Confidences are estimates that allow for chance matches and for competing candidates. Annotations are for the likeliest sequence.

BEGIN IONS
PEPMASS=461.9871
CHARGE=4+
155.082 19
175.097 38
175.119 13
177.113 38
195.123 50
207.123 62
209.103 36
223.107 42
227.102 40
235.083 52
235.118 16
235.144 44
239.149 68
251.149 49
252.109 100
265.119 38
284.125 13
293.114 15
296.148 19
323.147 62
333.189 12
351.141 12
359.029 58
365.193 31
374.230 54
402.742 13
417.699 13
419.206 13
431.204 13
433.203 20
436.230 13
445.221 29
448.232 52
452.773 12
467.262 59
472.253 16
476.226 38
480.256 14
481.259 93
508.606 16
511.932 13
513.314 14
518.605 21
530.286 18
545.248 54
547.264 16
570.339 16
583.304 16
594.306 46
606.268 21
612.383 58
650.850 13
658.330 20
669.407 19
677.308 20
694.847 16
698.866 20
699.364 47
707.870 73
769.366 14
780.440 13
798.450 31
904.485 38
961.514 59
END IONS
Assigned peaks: 223.107 (y2 +FG) | 431.204 (y4 +HA) | 545.248 (y5 +N) | 658.330 (y6 +L) | 513.314 (b4) | 612.383 (b5 +V) | 904.485 (b7 +YE) | 961.514 (b8 +G) | 481.259 (b8(2+)) | 594.306 (b10(2+) +PE) | 650.850 (b11(2+) +L) | 707.870 (b12(2+) +N) | 472.253 (b12(3+)) | 769.366 (y7-18) | 698.866 (b12-18(2+)) | 699.364 (b12-17(2+)) | 284.125 (int(EGP)) | 323.147 (int(NHA)) | 365.193 (int(LNH)) | 436.230 (int(LNHA))
ID: DRKIVYEGPELNHAFG
Confidence: near certain, 99%
Modifications: none; Monoisotopic mass: 1843.9217 Da; Matched intensity: 36%; Backbone bonds with an ion: 8 of 15; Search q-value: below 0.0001; Organism: Mus musculus

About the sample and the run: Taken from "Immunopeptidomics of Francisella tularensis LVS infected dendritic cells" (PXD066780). Digestion enzyme: none used. Acquisition was done on Q Exactive.